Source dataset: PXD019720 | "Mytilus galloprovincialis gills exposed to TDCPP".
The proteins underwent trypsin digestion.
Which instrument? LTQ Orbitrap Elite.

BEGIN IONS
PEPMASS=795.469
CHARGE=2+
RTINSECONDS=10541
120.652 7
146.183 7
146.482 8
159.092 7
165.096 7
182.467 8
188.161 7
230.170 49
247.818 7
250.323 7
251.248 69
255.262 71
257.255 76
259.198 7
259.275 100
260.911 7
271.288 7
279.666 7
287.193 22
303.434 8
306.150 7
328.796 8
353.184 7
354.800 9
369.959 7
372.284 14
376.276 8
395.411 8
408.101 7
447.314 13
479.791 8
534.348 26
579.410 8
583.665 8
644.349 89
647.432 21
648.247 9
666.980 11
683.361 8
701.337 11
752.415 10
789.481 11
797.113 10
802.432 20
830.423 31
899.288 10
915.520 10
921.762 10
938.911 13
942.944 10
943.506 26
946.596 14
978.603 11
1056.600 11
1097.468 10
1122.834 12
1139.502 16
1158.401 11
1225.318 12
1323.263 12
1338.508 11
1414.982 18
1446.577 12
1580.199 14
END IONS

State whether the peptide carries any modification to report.
Yes, the peptide bears a TMT 6/10/11-plex tag on the N-terminus and a TMT 6/10/11-plex tag on K10.

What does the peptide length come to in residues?
10 residues in total.

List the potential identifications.
(tmt)-GIEDWIISAK(tmt)
How sure: near certain, 99%

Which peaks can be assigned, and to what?
b4 644.349, tag ion 230.170, b5 830.423, b6 943.506, y3 534.348, b1 287.193, y4 647.432, a5 802.432, a2 372.284, y6 946.596, y2 447.314, b7 1056.600, a6 915.520, y1 376.276, W immonium 159.092, a1 259.198